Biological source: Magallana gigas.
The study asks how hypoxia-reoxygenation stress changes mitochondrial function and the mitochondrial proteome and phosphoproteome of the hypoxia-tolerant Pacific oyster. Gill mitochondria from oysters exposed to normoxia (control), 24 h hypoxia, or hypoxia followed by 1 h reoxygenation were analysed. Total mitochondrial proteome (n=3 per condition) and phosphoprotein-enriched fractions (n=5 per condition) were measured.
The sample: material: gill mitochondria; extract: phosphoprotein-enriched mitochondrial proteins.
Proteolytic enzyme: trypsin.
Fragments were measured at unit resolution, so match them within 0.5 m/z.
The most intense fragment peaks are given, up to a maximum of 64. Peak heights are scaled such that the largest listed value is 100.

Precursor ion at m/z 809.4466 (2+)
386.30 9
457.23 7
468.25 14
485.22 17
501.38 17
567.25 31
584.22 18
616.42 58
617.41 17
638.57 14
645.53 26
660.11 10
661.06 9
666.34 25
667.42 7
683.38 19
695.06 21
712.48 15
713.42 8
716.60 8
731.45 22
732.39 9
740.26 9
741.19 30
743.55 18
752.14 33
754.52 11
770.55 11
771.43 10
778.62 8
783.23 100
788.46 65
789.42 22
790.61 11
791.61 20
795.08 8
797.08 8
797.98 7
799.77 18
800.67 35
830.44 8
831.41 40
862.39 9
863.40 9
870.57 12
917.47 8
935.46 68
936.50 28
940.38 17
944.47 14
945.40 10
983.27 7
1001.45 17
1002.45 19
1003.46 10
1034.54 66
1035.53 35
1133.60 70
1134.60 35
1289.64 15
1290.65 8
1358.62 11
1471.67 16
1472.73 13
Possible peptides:
- DNVGVVVFGN(deam)DKLIK (98%)
Molecular formula: C73H120N18O23; Calculated mass: 1616.8774 Da; Error: +0.8 ppm; Share of listed intensity explained: 65%; Bond coverage: 12 of 14; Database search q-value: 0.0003; Measured neutral mass: 1616.879 Da; Order not shown by the fragments: G4-V5, K12-L13
Ion assignments: a5 at 457.23; b5-NH3 or y8 2+ at 468.25; b5 at 485.22; y4 at 501.38; b6-NH3 or y10 2+ at 567.25; b6 at 584.22; y5 at 616.42; y5 isotope at 617.41; y12 2+ at 645.53; b7-NH3 at 666.34; b7-NH3 isotope at 667.42; b7 at 683.38; y13 2+ at 695.06; y6 at 731.45; y6 isotope at 732.39; y14 2+ at 752.14; y7 at 788.46; y7 isotope at 789.42; precursor-H2O 2+ at 800.67; b8 at 830.44; y8-H2O at 917.47; y8 at 935.46; y8 isotope at 936.50; b10 at 1002.45; b10 isotope at 1003.46; y9 at 1034.54; y9 isotope at 1035.53; y10 at 1133.60; y10 isotope at 1134.60; y12 at 1289.64; y12 isotope at 1290.65; b13 at 1358.62; b14 at 1471.67; b14 isotope at 1472.73